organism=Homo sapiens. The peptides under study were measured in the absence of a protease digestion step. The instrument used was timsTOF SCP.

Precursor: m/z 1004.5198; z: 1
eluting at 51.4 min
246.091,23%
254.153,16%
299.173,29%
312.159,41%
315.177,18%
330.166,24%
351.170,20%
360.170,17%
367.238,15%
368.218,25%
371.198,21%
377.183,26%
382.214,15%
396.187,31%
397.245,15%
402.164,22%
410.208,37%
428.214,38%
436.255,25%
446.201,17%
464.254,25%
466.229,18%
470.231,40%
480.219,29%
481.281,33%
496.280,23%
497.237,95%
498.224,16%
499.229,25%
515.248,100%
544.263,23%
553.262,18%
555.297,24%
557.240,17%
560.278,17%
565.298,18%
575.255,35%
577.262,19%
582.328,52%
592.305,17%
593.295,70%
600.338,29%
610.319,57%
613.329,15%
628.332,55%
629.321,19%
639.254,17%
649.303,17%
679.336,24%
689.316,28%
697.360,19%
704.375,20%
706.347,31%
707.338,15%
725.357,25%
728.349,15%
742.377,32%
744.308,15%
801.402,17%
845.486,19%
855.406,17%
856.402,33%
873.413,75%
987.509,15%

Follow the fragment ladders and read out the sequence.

The 1+ precursor ion, m/z 1004.5198, has neutral mass 1003.513 Da.

Reading from the N-terminal end, the b series starts at a proton (1.007):
b(n) 299.173: +298.166 = residues left unassigned
b(n) 428.214: +129.041 = E
b(n) 515.248: +87.034 = S
b(n) 628.332: +113.084 = L/I
b(n) 742.377: +114.045 = N
b(n) 873.413: +131.036 = M
Delta (MH+ - H2O - last b): 113.10 = L/I

These singly charged ions give only part of the sequence: [298.166 Da]ESLNML. Mass does not tell L from I, so L stands for either.

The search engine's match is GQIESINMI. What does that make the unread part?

The gap of 298.166 is GQI, calculated 298.164.
The whole peptide comes to 1003.501 Da, against 1003.513 measured.

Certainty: very high
Peak annotations: 515.248 = b5; 497.237 = b5-H2O; 873.413 = b8; 610.319 = b6-H2O; 628.332 = b6; 312.159 = IES-H2O internal; 428.214 = b4; 410.208 = b4-H2O; 742.377 = b7; 706.347 = y6; 299.173 = b3; 600.338 = a6; 689.316 = y6-NH3; 377.183 = y3; 725.357 = b7-NH3; 330.166 = IES internal; 246.091 = NM internal; 371.198 = QIE internal; 855.406 = b8-H2O; 446.201 = SINM internal; 560.278 = y5-NH3; 498.224 = b5-NH3